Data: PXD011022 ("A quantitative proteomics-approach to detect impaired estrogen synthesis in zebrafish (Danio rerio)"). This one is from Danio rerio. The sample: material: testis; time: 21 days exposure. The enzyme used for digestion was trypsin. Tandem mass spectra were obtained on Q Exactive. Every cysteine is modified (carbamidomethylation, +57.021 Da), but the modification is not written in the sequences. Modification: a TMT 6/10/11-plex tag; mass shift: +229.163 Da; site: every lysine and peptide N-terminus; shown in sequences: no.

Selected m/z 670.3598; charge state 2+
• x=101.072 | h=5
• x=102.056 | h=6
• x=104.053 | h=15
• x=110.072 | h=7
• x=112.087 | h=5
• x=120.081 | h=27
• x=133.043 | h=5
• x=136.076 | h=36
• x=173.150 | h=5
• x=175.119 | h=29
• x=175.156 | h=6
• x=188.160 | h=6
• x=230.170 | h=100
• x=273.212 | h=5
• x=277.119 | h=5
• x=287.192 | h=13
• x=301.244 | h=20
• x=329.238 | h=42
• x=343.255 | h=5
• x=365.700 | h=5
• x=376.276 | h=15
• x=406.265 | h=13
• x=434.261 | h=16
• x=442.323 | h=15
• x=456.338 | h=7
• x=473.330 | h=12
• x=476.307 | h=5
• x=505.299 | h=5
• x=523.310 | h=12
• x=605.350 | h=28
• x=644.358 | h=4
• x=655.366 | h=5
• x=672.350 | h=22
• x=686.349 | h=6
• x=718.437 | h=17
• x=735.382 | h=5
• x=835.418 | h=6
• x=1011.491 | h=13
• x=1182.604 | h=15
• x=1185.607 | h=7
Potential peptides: {"VFELMTNTR": "high"}
Molecular formula: C56[13C]4H99N14[15N]O17S; Matched intensity: 54%; Cleavages seen: 5 of 8; Residues whose order the peaks leave open: M5-T8
Peak annotations:
175.119 → y1
735.382 → y6
1011.491 → y8
329.238 → b1
476.307 → b2
605.350 → b3
718.437 → b4
301.244 → a1
102.056 → imm E
104.053 → imm M
112.087 → imm R-NH3
120.081 → imm F
230.170 → cleaved tag